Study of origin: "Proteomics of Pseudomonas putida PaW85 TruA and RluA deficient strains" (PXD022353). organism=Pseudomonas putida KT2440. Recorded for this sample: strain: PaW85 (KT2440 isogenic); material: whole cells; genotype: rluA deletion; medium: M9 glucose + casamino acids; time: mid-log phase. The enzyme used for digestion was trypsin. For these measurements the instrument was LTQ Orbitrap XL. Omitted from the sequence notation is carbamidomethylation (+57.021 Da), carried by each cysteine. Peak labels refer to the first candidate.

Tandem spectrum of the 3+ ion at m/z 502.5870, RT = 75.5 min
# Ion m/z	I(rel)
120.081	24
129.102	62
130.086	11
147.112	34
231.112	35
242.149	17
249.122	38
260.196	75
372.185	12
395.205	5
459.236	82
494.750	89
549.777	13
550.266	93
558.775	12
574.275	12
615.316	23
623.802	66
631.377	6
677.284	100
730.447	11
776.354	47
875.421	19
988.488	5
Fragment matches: y4 = 574.275, y6(2+) +SK = 395.205, y8(2+) +GA = 459.236, y9 +A = 988.488, y9(2+) = 494.750, y10(2+) +Q = 558.775, y11(2+) +L = 615.316, y10-18(2+) = 549.777, y10-17(2+) = 550.266, b3-18 = 372.185, a2 = 249.122, internal LQ = 242.149, F immonium = 120.081
First choice: EFLQAGASKDHFR
Certainty: 0.99
Competing matches: none
Modified residues: none
Precursor error: -2.1 ppm
Cleavages seen: 6 of 12
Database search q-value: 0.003
Protein's organism: Pseudomonas putida
Precursor neutral mass: 1504.739 Da
Order taken from the database: E1-F2, G6-A7, S8-K9, D10-R13